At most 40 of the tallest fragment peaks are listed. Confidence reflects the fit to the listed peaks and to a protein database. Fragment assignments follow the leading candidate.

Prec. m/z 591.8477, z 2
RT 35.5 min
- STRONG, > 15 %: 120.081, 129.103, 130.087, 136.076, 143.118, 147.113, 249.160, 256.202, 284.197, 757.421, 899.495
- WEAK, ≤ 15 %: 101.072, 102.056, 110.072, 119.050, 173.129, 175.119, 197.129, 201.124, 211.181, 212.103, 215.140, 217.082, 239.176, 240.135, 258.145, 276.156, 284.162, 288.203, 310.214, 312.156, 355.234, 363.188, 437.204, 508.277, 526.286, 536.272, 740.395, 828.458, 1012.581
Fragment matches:
immonium E	102.06
a1	143.12
y1	175.12
internal-AAP	240.14
a2	256.20
b2	284.20
y2	288.20
b3	355.23
y7-NH3	740.40
y7	757.42
y8	828.46
y9	899.50
y10	1012.58
Best hit: [Carbamidomethyl]-LLAAPGSVELR [strong]
PTMs: carbamidomethylation on the N-terminus | Molecular formula: C52H91N15O16 | Calculated mass: 1181.6768 Da | Explained intensity: 51% | Bond coverage: 6 of 10 | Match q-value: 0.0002 | Protein's organism: Equus caballus | Observed mass: 1181.681 Da | Order not fixed by the main ion series: P5-E9

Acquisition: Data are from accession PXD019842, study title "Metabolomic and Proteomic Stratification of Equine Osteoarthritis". Sample origin: Equus caballus. Digestion enzyme: trypsin. Analysis was carried out on Q Exactive.